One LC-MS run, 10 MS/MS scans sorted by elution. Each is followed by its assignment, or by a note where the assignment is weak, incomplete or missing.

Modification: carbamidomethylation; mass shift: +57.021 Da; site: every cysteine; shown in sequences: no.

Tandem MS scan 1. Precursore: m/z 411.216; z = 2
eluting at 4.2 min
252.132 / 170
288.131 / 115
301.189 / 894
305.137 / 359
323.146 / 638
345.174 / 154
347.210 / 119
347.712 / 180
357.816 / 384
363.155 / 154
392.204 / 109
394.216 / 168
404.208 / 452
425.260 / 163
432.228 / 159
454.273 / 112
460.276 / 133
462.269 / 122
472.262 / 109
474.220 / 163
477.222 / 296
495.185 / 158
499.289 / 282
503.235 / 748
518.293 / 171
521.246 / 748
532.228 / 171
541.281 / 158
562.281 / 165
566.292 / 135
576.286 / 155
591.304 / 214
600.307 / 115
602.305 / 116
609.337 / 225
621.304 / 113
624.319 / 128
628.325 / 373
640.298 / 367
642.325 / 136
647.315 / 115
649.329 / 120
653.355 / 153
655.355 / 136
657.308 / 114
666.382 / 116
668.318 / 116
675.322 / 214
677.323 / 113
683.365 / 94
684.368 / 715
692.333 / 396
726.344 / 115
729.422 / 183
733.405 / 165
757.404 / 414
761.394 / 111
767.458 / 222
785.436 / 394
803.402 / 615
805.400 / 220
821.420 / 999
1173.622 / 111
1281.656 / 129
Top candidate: HGQPTPGK (prob. 50%)
Annotated peaks:
  301.19 y3
  305.14 b3-H2O
  323.15 b3
  499.29 y5
  503.24 b5-H2O
  521.25 b5
  609.34 y6-H2O
  657.31 b7-H2O
  675.32 b7
  684.37 y7

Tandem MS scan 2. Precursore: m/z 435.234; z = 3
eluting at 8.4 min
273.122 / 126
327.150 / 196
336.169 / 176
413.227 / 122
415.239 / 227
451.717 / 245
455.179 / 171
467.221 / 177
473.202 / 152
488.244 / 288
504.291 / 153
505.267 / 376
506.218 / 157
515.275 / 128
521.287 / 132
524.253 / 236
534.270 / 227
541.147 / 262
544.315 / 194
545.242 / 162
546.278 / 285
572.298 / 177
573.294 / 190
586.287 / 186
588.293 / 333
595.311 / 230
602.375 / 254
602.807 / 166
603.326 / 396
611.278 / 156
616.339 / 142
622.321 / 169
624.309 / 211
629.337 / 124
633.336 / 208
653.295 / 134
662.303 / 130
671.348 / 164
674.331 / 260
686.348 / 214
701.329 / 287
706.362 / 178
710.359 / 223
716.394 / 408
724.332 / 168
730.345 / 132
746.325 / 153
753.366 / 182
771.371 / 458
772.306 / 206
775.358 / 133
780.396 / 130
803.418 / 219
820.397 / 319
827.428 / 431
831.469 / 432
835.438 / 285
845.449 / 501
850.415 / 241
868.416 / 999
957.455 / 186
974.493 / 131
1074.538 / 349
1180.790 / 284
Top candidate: not identified

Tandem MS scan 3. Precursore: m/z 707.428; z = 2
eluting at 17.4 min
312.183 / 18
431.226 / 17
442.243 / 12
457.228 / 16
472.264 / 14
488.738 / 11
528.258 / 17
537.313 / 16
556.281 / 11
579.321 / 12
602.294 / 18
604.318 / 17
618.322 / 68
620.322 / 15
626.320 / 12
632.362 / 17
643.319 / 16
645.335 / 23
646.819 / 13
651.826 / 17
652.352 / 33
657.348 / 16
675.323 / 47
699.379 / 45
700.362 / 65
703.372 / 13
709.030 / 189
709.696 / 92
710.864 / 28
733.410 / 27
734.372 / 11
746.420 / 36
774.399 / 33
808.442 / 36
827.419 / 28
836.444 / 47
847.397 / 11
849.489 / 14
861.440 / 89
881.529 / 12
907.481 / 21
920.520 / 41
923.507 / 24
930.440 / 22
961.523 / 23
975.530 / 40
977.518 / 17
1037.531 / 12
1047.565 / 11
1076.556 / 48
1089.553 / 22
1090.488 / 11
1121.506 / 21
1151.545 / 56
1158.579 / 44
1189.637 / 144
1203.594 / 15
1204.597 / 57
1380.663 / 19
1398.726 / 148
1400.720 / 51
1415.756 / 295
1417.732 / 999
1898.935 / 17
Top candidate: not identified

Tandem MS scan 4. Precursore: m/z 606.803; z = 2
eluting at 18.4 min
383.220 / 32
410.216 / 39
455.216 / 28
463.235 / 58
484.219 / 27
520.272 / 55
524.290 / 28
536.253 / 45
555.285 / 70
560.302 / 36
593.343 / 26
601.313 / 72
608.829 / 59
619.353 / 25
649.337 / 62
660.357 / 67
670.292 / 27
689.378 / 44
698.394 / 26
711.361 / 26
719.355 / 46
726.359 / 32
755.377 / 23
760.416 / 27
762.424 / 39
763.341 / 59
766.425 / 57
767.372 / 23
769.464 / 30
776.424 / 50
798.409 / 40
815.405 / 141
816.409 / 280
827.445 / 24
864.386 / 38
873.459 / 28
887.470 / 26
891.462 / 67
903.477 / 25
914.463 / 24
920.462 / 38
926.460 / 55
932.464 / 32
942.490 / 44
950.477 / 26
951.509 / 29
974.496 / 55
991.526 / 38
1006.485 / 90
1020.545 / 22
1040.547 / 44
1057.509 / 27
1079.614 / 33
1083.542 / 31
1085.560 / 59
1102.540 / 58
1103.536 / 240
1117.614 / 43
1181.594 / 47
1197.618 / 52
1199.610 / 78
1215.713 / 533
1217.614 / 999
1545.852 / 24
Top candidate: no peptide assigned

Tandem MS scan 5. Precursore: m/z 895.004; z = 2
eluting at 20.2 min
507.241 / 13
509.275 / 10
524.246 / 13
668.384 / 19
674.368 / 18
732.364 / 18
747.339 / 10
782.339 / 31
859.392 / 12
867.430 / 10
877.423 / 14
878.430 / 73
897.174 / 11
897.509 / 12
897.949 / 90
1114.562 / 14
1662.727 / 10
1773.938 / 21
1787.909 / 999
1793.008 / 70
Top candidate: no peptide assigned

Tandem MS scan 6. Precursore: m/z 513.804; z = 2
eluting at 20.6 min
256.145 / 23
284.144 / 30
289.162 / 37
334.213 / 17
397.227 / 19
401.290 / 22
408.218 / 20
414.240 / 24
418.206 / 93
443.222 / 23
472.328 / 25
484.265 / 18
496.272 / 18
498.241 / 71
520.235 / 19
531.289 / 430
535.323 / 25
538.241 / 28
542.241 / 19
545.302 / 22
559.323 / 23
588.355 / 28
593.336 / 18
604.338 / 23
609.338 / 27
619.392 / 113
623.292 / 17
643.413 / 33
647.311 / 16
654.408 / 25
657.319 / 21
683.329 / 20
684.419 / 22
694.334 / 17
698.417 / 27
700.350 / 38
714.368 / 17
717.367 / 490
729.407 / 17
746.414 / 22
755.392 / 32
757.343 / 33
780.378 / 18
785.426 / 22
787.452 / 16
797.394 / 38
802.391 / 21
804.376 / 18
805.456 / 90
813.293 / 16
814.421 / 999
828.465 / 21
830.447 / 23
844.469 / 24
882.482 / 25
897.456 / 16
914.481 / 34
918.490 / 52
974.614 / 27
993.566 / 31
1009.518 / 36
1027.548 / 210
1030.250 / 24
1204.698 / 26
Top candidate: none found

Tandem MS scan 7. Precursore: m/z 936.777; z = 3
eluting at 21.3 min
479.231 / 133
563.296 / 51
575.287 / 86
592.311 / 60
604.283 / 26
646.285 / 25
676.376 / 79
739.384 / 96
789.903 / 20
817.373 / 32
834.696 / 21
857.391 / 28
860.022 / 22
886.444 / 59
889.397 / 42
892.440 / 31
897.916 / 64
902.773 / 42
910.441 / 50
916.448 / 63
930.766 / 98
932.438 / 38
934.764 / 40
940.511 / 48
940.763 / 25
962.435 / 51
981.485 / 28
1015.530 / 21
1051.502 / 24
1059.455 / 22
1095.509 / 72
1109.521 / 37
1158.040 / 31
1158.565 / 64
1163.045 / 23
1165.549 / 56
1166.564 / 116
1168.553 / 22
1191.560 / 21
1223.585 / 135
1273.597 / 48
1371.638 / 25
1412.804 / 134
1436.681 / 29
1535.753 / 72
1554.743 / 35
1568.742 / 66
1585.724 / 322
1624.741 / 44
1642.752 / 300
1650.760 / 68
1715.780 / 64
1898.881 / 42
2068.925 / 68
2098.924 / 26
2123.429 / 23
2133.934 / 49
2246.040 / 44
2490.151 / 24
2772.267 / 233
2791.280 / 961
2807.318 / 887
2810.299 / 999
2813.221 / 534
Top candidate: not identified
Part of the spectrum fits: HTGPGILSM(+15.99)ANAGPNTNGSQFFICTAK, charge 3, m/z 936.44; its peaks: y4 479.23, b6 563.30, y5 592.31, b7 676.38, y6 739.38, y7 886.44, b9 910.44, b10 981.49, y10 1158.57, b12 1166.56, b13 1223.59

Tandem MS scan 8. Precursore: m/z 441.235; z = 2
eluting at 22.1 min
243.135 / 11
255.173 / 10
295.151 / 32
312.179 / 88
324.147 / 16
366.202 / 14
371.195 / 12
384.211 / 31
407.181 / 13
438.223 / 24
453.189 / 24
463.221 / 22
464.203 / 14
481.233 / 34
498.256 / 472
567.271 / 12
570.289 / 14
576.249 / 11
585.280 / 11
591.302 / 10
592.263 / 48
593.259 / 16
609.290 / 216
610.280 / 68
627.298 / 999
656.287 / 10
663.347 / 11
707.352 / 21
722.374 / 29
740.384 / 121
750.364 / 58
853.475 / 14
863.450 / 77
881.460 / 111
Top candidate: unknown

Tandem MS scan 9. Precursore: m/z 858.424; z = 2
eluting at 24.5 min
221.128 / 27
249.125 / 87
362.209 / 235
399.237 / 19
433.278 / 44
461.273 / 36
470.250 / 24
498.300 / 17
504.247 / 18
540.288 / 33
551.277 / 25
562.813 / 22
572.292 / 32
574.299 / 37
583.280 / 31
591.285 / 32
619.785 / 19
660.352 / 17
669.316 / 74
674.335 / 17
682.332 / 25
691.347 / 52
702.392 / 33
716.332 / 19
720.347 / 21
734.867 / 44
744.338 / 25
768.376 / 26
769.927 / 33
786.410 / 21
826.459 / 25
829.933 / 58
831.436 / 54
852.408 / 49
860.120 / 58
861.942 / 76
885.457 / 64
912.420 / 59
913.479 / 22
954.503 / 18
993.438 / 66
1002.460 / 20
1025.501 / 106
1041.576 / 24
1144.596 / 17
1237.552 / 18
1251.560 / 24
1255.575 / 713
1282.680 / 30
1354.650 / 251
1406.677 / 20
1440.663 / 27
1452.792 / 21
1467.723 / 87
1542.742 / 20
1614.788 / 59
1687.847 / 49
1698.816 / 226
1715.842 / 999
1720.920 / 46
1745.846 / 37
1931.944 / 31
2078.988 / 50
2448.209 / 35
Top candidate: not identified

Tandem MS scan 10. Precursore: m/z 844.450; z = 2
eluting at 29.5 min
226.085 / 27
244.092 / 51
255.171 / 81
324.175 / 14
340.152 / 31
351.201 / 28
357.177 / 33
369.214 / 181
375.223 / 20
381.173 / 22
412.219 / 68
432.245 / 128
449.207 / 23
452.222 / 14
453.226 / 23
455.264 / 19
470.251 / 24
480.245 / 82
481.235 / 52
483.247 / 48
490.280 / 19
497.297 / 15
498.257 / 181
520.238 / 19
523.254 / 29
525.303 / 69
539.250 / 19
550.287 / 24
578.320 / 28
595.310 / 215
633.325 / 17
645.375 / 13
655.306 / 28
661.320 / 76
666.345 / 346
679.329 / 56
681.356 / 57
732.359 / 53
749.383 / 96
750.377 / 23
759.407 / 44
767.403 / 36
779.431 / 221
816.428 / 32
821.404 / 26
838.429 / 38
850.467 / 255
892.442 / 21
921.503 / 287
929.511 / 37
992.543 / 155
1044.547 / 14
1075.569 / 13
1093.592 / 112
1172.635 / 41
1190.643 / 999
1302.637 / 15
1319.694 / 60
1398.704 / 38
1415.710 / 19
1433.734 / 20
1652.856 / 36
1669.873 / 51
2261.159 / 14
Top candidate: none found

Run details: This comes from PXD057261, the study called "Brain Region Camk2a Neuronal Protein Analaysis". The sample was prepared from Mus musculus. The sample: extract: BONCAT-labelled protein enrichment (DBCO beads). Proteolytic enzyme: trypsin. Recorded on timsTOF Pro.